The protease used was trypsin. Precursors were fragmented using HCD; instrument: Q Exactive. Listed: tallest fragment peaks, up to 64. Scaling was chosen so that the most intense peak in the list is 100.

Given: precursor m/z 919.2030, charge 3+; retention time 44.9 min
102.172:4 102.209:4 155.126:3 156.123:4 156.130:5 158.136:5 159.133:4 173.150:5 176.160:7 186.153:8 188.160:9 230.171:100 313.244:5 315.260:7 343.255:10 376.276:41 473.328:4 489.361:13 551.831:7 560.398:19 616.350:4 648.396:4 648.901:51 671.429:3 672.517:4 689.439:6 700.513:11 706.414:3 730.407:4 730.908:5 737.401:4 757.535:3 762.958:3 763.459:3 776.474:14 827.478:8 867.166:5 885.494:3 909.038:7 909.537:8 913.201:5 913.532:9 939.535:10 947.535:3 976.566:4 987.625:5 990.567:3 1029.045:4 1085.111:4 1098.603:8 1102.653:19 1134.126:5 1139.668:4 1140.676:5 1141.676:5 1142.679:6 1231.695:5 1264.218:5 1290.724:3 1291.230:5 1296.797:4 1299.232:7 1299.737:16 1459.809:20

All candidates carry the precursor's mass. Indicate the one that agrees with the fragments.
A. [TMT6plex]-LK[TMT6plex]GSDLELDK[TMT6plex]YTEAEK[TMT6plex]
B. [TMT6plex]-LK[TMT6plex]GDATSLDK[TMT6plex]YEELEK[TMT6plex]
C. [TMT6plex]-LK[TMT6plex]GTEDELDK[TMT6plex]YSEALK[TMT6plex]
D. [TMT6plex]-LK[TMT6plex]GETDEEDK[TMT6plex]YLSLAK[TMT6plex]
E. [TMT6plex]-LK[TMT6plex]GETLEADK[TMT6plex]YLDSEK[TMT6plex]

It's C: [TMT6plex]-LK[TMT6plex]GTEDELDK[TMT6plex]YSEALK[TMT6plex]. Tally of matched b and y ions: 4 for A, 4 for B, 25 for C, 13 for D and 5 for E.

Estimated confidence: confident, 99%
Annotated peaks: 230.171 whole tag; 315.260 a1; 343.255 b1; 376.276 y1; 489.361 y2; 551.831 b6 2+; 560.398 y3; 616.350 b7 2+; 648.901 y7 2+; 671.429 y4-H2O; 672.517 a2; 689.439 y4; 700.513 b2; 706.414 y8 2+; 730.407 b9 2+; 730.908 b9 2+ M+1; 737.401 internal-K[TMT6plex]YSE; 757.535 b3; 762.958 y9 2+; 763.459 y9 2+ M+1; 776.474 y5; 827.478 y10 2+; 909.038 b10 2+; 909.537 b10 2+ M+1; 913.201 p-H2O 3+; 913.532 p-NH3 3+; 939.535 y6; 987.625 b5; 990.567 b11 2+; 1098.603 b13 2+; 1102.653 b6; 1134.126 b14 2+; 1231.695 b7; 1296.797 y7; 1459.809 b9